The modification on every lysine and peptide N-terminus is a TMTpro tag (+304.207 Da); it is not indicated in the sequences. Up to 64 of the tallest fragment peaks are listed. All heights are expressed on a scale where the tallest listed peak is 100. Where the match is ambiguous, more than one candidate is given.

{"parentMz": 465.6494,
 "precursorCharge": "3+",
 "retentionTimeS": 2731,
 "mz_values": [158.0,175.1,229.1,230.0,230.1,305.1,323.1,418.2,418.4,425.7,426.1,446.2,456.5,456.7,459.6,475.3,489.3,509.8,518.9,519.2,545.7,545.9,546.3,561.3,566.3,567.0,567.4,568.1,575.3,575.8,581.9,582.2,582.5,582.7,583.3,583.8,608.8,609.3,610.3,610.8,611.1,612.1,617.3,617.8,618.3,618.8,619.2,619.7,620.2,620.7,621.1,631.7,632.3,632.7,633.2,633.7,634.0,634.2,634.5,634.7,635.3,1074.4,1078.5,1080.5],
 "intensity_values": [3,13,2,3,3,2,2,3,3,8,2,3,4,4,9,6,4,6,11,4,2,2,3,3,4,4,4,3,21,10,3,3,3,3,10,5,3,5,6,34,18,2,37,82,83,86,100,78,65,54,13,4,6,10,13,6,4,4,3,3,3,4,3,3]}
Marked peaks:
mz,ion
175.1,y1
446.2,y4
489.3,y6²⁺
418.4,b1
425.7,b2²⁺
518.9,b4²⁺
575.3,b5²⁺
610.8,b6²⁺
229.1,y2-NH3
459.6,parent-H2O³⁺
Possible peptides: {"LKVSLAR": 0.90}
Molecular formula: C51[13C]14H117N13[15N]4O15
Monoisotopic mass: 1393.9266 Da
Error: -0.2 ppm
Share of listed intensity explained: 12%
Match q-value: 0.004
Protein: RNA-binding protein EWS (EWSR1, Q01844)
Protein positions: 440-446
Order taken from the database: none

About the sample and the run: This one is from Homo sapiens. Dual cross-linking (DSG, formaldehyde), feeder depletion, nuclear chromatin sonication, anti-PCGF3+5 immunoprecipitation, on-bead trypsin digestion, TMT 16-plex labelling (qPLEX-RIME), Orbitrap Fusion Lumos LC-MS/MS; processed in Proteome Discoverer. Conditions of this sample: material: pluripotent stem cell chromatin; extract: anti-PCGF3+5 chromatin immunoprecipitation (RIME). Protease for the digest: trypsin. Setup: Orbitrap Fusion Lumos, CID. The fragment scans are low resolution (about ±0.5 m/z).